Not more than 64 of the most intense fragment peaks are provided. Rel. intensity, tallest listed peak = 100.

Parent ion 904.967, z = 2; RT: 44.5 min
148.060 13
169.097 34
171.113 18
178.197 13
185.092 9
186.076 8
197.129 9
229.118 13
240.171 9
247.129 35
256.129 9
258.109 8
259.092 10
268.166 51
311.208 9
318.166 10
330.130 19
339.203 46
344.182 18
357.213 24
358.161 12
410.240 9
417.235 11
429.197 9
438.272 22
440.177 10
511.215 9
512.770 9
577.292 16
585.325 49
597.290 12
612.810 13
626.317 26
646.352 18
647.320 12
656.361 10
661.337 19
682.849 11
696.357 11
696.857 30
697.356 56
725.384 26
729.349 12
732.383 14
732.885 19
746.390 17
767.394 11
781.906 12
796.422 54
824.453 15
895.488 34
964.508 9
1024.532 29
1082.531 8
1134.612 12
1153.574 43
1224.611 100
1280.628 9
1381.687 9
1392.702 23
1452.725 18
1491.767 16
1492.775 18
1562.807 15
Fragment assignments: b12 1224.61; b7 697.36; b8 796.42; int PAV 268.17; y6 585.33; int APAV 339.20; b11 1153.57; y2 247.13; b2 169.10; b9 895.49; b14^2 696.86; b10 1024.53; b6 626.32; b14 1392.70; int PAVAV 438.27; int AEE 330.13; b13^2 661.34; b15 iso1 1492.78; int AV 171.11; b15^2 746.39; b15 1491.77; b11^2 577.29; b16 1562.81; y2-18 229.12; y1 148.06; b12^2 612.81; b16^2 781.91; int VEE 358.16; y4 417.24; y8-18 767.39; int EE 259.09; y7 656.36; y3 318.17; int EEAV 429.20; b10^2 512.77
Rank 1: APKAEEAVVEEAPAVAVE
Estimated confidence: secure
Formula: C79H129N19O29
Calculated monoisotopic mass: 1807.9204 Da
Matched intensity: 71%
Bonds covered: 13 of 17
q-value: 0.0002
Measured neutral mass: 1807.919 Da
Residues the ladder does not order: A1-P2, K3-E6

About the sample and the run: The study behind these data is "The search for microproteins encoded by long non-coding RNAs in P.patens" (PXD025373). The sample was obtained from Physcomitrium patens. Sample details: material: gametophore; extract: endogenous peptides. Protease digestion: not performed. Fragment spectra were generated by HCD and measured on Q Exactive HF.